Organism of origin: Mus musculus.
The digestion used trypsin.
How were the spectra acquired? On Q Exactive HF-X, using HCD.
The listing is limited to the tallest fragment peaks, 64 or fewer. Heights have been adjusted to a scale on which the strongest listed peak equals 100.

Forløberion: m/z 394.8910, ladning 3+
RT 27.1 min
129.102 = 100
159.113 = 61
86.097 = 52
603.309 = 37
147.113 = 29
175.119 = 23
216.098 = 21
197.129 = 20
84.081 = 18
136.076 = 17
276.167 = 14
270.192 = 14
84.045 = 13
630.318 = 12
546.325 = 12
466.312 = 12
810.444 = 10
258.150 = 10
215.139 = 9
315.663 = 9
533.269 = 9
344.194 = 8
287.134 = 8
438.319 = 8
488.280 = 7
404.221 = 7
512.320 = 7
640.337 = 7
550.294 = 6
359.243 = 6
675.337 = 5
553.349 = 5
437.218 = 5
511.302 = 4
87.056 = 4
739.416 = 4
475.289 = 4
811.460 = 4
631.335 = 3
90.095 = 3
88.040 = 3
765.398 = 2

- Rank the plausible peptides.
  RIPVSPEQTR (0.99)

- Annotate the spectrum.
  - imm(L/I), 86.097
- y1, 175.119
- y2, 276.167
- b2, 270.192
- imm(E-H2O), 84.045
- y5, 630.318
- b4, 466.312
- y5++, 315.663
- y4, 533.269
- a4, 438.319
- y3, 404.221
- b5, 553.349

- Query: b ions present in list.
  b2, b4 and b5.

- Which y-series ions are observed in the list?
  y1, y2, y3, y4 and y5.

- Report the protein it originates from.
  Actin-related protein 8 (Actr8, Q8R2S9), residues 128 to 137.

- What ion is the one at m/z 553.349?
  m/z 553.349 is assigned as b5, that is, the first 5 residues (RIPVS), charge 1+.